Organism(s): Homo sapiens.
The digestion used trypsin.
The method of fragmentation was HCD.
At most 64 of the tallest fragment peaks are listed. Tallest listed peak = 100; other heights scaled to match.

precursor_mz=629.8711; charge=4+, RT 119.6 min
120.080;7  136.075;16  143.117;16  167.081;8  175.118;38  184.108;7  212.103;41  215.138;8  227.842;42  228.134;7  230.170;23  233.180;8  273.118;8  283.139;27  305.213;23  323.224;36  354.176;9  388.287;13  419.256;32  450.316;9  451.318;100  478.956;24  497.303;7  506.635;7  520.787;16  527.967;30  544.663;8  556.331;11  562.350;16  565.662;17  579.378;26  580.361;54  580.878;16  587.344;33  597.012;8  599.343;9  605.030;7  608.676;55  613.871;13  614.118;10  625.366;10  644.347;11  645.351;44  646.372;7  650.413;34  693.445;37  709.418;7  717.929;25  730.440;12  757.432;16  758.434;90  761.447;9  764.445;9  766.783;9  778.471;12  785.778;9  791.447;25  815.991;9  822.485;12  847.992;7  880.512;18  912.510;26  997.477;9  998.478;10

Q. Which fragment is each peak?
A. y1 at 451.318, y2 at 580.361, y3 at 693.445, y4 at 822.485, b7++ at 717.929, b7+++ at 478.956, b8++ at 791.447, b8+++ at 527.967, b9++ at 847.992, b9+++ at 565.662, b10++ at 912.510, b10+++ at 608.676, b11+++ at 646.372, y2-H2O at 562.350, b7-NH3++ at 709.418, p-CH4SO++++ at 613.871, p-H2O++++ at 625.366, whole tag at 305.213, p-CH4SO++++ 13C at 614.118

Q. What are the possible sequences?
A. (+304.21)-K(+304.21)VRPSEEM(+15.99)LELEK(+304.21), high, 95%
Likely also present: (+304.21)-NPELPNAAQAQK(+304.21) [z=3] - y2 at 579.378, b3 at 645.351, y3 at 650.413, b4 at 758.434, y4 at 778.471